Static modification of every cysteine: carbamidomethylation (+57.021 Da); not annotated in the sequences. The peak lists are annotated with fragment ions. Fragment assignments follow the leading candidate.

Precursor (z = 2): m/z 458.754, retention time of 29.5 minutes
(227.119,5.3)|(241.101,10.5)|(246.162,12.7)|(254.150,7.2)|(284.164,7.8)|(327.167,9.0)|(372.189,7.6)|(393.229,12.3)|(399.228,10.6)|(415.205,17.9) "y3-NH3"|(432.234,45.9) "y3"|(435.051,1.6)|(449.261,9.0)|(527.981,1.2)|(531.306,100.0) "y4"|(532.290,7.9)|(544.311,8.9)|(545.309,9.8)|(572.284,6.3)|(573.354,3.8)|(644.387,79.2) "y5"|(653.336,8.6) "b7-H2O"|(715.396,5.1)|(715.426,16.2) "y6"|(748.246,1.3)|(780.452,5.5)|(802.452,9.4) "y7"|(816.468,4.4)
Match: GGSAIVWAR - 99%
Share of listed intensity explained: 65%; Backbone bonds with an ion: 5 of 8; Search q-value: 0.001; Protein match: Calcineurin-like phosphoesterase domain-containing protein (CHLRE_17g718800v5, A0A2K3CQ45); Organism: Chlamydomonas reinhardtii; Measured neutral mass: 915.493 Da; Order taken from the database: W7-R9

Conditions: The peptides come from proteins digested with trypsin. Data were collected on Q Exactive.